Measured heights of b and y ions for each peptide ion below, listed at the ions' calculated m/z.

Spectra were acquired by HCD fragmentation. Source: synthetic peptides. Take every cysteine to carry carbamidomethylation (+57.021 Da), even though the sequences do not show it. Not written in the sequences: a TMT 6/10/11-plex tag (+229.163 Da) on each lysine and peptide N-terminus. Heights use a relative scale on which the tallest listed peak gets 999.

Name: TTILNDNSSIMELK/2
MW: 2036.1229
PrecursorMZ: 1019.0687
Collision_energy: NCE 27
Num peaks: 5
376.276 500 y1
545.350 500 b3
658.434 500 b4
887.504 999 b6
1150.634 500 y8

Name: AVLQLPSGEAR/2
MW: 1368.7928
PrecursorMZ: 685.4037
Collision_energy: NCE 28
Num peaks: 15
175.119 280 y1
246.156 999 y2
301.207 440 b1
400.276 539 b2
513.360 310 b3
616.305 450 y6
641.418 460 b4
729.389 270 y7
754.502 779 b5
857.448 240 y8
938.587 40 b7
970.532 340 y9
1069.600 280 y10
1124.651 420 b9
1195.688 70 b10

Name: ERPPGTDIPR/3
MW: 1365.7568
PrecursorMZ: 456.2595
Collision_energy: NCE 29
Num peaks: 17
175.119 90 y1
258.161 60 b2 2+
272.172 50 y2
359.213 10 b1
378.206 20 y7 2+
385.256 310 y3
426.732 100 y8 2+
491.761 999 b7 2+
500.283 50 y4
504.783 20 y9 2+
515.314 30 b2
548.303 200 b8 2+
596.830 50 b9 2+
601.330 40 y5
658.352 60 y6
755.405 50 y7
852.457 40 y8

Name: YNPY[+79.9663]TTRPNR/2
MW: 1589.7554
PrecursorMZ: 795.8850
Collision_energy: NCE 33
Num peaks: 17
175.119 210 y1
289.162 20 y2
386.215 340 y3
393.234 559 b1
507.276 999 b2
542.316 30 y4
542.750 50 y8 2+
599.772 130 y9 2+
603.281 120 b7 2+
604.329 20 b3
643.363 30 y5
708.829 200 b9 2+
847.359 30 b4
1084.494 430 y8
1198.536 260 y9
1205.555 120 b7
1416.651 130 b9

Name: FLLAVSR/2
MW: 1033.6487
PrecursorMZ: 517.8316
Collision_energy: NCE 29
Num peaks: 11
175.119 719 y1
262.151 80 y2
377.239 350 b1
432.257 140 y4
490.323 330 b2
545.341 260 y5
603.407 400 b3
658.425 460 y6
674.444 999 b4
773.512 809 b5
860.544 500 b6

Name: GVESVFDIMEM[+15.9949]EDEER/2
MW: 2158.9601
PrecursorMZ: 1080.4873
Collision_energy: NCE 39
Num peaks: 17
175.119 709 y1
287.192 529 b1
304.162 619 y2
386.260 509 b2
433.204 909 y3
515.303 659 b3
548.231 240 y4
602.335 689 b4
677.274 110 y5
701.403 539 b5
824.309 20 y6
848.472 160 b6
963.498 999 b7
1076.583 250 b8
1197.476 20 y9
1207.623 120 b9
1336.666 90 b10

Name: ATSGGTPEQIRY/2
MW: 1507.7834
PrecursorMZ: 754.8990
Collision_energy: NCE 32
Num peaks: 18
182.081 125 y1
301.207 416 b1
338.182 83 y2
402.255 125 b2
489.287 125 b3
546.308 83 b4
579.325 291 y4
603.330 166 b5
664.362 583 b11 2+
704.378 999 b6
805.420 250 y6
930.473 500 b8
963.489 125 y8
1020.511 291 y9
1058.532 458 b9
1107.543 416 y10
1171.616 166 b10
1208.591 749 y11

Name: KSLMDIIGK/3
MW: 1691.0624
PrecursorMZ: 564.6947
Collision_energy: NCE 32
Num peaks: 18
273.694 10 y3 2+
294.218 20 b1 2+
337.734 40 b2 2+
376.276 30 y1
394.276 120 b3 2+
433.297 300 y2
459.796 120 b4 2+
517.309 999 b5 2+
546.381 250 y3
573.852 330 b6 2+
630.393 190 b7 2+
658.904 30 b8 2+
659.465 240 y4
774.492 80 y5
905.533 60 y6
1033.612 20 b5
1105.649 20 y8
1146.696 20 b6

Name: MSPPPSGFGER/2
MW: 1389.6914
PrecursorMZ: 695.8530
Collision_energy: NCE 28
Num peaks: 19
175.119 350 y1
361.211 689 b1
375.182 10 y7 2+
423.709 60 y8 2+
448.243 999 b2
472.235 90 y9 2+
508.251 20 y4
545.295 40 b3
565.273 30 y5
642.348 20 b4
652.305 10 y6
749.358 50 y7
826.433 40 b6
846.410 100 y8
883.455 60 b7
943.463 490 y9
1030.495 350 y10
1087.544 20 b9
1216.587 80 b10

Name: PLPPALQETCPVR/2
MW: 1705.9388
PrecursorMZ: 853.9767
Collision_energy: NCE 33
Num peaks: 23
175.119 110 y1
327.223 50 b1
371.240 50 y3
440.307 999 b2
531.271 40 y4
537.360 30 b3
585.800 10 y10 2+
632.318 100 y5
634.327 160 y11 2+
705.450 50 b5
761.361 20 y6
818.534 40 b6
889.420 20 y7
946.592 30 b7
1002.504 20 y8
1073.541 30 y9
1075.635 20 b8
1170.594 80 y10
1176.683 20 b9
1267.646 460 y11
1336.713 20 b10
1380.730 30 y12
1532.834 20 b12